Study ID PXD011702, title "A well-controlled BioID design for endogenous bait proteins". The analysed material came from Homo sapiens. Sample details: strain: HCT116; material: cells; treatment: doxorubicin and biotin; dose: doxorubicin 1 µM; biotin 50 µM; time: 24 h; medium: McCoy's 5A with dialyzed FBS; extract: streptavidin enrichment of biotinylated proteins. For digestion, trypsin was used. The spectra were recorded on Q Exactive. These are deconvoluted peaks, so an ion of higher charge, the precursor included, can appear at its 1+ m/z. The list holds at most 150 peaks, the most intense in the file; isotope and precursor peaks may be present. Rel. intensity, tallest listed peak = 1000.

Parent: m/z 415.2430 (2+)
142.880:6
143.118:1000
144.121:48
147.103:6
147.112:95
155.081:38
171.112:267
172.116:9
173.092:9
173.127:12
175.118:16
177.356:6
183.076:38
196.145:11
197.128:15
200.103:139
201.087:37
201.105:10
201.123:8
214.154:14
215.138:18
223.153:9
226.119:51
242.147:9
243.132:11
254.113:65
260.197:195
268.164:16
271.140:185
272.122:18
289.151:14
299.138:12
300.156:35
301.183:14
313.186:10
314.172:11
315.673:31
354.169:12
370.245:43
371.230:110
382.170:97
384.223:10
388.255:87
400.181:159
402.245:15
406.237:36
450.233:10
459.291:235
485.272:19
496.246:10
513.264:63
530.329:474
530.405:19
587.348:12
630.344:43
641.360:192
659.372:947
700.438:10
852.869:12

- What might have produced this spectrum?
  GLEAAQIK
Confidence: 99%

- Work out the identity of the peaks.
  a2 (143.118), y6 (659.372), y5 (530.329), b2 (171.112), y4 (459.291), y2 (260.197), y6-H2O (641.360), int AAQ (271.140), int EAAQ (400.181), int AQ (200.103), y3-NH3 (371.230), y1 (147.112), y3 (388.255), int EAA-H2O (254.113), a2+i (144.121), y3-H2O (370.245), int EA-H2O (183.076), int EA (201.087), precursor-H2O^2 (406.237), b3 (300.156), int LE-CO (215.138), int EAA (272.122), int QI-CO (214.154), int LEA (314.172), int LE (243.132), int AAQI (384.223), int AQ+i (201.105), int AQI (313.186), int QI (242.147), b2+i (172.116), int EA-CO (173.092)

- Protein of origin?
  Nuclear mitotic apparatus protein 1 (NUMA1, Q14980), residues 1071 to 1078.

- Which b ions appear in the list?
  b2 and b3.

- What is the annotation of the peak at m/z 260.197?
  Ion y2 is the peak at m/z 260.197: the last 2 residues (IK), charge 1+.

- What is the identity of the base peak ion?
  m/z 143.118 represents a2, namely the first 2 residues (GL), charge 1+, minus CO.